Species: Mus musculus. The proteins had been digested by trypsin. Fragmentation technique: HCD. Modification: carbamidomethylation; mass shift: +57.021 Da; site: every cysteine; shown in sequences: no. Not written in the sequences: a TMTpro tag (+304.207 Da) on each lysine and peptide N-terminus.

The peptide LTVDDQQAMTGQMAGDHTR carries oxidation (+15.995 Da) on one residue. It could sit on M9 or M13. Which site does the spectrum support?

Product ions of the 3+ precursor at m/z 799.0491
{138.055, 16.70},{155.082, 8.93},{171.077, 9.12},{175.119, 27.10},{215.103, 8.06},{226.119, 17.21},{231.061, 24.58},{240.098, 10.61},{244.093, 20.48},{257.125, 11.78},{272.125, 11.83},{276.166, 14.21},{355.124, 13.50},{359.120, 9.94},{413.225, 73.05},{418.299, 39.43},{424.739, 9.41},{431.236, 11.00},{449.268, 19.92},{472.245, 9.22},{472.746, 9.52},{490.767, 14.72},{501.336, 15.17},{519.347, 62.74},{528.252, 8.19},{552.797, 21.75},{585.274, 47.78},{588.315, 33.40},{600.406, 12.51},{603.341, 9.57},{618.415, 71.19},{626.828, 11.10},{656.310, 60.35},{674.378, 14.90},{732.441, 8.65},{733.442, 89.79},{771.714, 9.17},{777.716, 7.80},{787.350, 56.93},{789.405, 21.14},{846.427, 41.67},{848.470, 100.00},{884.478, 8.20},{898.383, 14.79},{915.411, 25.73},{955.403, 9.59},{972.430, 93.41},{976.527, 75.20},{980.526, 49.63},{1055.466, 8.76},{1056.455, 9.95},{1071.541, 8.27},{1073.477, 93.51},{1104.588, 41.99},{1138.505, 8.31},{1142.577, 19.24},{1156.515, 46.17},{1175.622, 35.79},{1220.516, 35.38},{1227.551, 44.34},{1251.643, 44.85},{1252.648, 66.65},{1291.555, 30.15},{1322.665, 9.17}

Evidence: y7 at 787.350, y9 at 972.430 and y10 at 1073.477. Fits M9. Does not fit M13. The site is M9, and the peptide is written LTVDDQQAM(ox)TGQMAGDHTR.

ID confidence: 0.99
Peak annotations: 175.119 = y1; 215.103 = int(VD); 231.061 = int(DD); 244.093 = int(DQ); 257.125 = int(QQ); 276.166 = y2; 359.120 = int(DDQ); 413.225 = y3; 418.299 = b1; 501.336 = b2-H2O; 519.347 = b2; 528.252 = y4; 585.274 = y5; 600.406 = b3-H2O; 618.415 = b3; 656.310 = y6; 733.442 = b4; 777.716 = prec-CH4SO+++; 787.350 = y7; 848.470 = b5; 898.383 = y8-NH3; 915.411 = y8; 955.403 = y9-NH3; 972.430 = y9; 976.527 = b6; 1055.466 = y10-H2O; 1056.455 = y10-NH3; 1073.477 = y10; 1104.588 = b7; 1156.515 = y11-CH4SO; 1175.622 = b8; 1220.516 = y11; 1227.551 = y12-CH4SO; 1291.555 = y12; 1322.665 = b9